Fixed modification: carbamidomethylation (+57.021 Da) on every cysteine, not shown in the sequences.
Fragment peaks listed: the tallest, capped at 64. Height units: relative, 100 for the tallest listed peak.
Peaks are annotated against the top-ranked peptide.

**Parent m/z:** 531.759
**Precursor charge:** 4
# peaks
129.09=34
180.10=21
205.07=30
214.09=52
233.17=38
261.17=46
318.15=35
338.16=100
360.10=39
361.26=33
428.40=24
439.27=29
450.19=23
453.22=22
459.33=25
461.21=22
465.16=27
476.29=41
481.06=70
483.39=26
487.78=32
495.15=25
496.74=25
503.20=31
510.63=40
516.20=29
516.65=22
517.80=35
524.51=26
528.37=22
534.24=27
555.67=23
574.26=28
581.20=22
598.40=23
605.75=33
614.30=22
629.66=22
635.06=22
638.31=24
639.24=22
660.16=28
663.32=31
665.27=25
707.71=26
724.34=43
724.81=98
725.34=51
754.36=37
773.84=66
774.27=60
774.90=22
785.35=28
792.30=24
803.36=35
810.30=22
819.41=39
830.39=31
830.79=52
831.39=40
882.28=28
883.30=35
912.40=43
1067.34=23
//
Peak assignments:
205.07,b2
338.16,y2
453.22,y3
465.16,b4
483.39,y12^3+
534.24,y9^2+
581.20,y4
598.40,y10^2+
638.31,y5
724.81,y12^2+
773.84,y13^2+
830.79,y14^2+
882.28,y7
912.40,y15^2+
1067.34,y9
Peptide: FGPYIVHDQGKEDGKDYR
Match confidence: almost certain
Modified residues: none; Theoretical neutral mass: 2123.0072 Da; Intensity explained: 28%; Backbone bonds with an ion: 12 of 17; Protein: DNA topoisomerase 1 (topA, Q11AC4); Position in protein: 746-763; Precursor neutral mass: 2123.007 Da

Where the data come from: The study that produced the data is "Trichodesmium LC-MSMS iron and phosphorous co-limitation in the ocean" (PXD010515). The analysed material came from Trichodesmium erythraeum IMS101. The sample: strain: IMS101. Proteolysis: trypsin. The experiment used Orbitrap Fusion as its mass spectrometer. Low-resolution MS/MS; allow 0.5 m/z on fragment masses.